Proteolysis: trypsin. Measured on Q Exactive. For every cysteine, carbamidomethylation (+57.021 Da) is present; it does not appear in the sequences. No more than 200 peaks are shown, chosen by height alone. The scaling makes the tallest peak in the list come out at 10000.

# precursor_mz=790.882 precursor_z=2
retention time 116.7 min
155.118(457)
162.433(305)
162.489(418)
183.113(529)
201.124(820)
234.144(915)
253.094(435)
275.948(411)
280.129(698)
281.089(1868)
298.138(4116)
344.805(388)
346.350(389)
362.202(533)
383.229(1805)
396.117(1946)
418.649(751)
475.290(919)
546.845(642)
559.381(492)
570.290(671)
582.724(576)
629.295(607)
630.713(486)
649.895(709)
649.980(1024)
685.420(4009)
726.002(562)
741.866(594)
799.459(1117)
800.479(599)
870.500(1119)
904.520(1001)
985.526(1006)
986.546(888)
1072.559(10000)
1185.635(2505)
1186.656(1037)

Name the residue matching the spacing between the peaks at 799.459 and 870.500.
The gap is 71.041, which matches alanine (A), residue mass 71.037.

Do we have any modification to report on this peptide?
Yes; phosphorylation on S1.

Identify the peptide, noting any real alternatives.
S(+79.97)LDISDANPILQSK (99%)

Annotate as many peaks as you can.
183.113  b2-H3PO4
201.124  internal IS
234.144  y2
253.094  a2
281.089  b2
298.138  b3-H3PO4
362.202  y3
396.117  b3
475.290  y4
685.420  y6
799.459  y7
870.500  y8
985.526  y9
1072.559  y10
1185.635  y11